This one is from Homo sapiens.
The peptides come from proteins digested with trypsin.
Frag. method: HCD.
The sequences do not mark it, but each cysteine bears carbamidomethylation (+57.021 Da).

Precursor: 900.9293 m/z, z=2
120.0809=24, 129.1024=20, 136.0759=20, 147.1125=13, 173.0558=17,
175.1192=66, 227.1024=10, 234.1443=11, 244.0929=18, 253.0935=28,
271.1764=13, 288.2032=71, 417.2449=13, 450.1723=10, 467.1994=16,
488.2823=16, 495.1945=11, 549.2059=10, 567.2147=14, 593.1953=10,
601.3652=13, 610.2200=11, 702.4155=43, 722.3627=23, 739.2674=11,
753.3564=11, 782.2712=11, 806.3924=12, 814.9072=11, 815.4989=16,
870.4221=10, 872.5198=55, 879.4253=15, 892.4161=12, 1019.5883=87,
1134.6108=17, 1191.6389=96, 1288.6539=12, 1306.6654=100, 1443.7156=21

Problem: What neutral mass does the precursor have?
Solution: 1799.844 Da, found by subtracting 1.00728 from the m/z and multiplying the difference by 2.

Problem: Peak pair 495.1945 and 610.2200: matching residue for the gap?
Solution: A difference of 115.0255 is observed; it matches aspartate (D), residue mass 115.0269.

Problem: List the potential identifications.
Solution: [Carbamyl]-EANHDGDFGITLAELR, 0.99

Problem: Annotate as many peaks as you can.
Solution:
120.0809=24 [imm(F)], 129.1024=20 [?], 136.0759=20 [?], 147.1125=13 [?], 173.0558=17 [b1],
175.1192=66 [y1], 227.1024=10 [?], 234.1443=11 [?], 244.0929=18 [b2], 253.0935=28 [int. HD],
271.1764=13 [y2-17], 288.2032=71 [y2], 417.2449=13 [y3], 450.1723=10 [?], 467.1994=16 [a4],
488.2823=16 [y4], 495.1945=11 [b4], 549.2059=10 [?], 567.2147=14 [?], 593.1953=10 [b5-17],
601.3652=13 [y5], 610.2200=11 [b5], 702.4155=43 [y6], 722.3627=23 [y13(2+)], 739.2674=11 [?],
753.3564=11 [?], 782.2712=11 [b7], 806.3924=12 [y15-17(2+)], 814.9072=11 [y15(2+)], 815.4989=16 [y7],
870.4221=10 [?], 872.5198=55 [y8], 879.4253=15 [?], 892.4161=12 [precursor-17(2+)], 1019.5883=87 [y9],
1134.6108=17 [y10], 1191.6389=96 [y11], 1288.6539=12 [y12-18], 1306.6654=100 [y12], 1443.7156=21 [y13]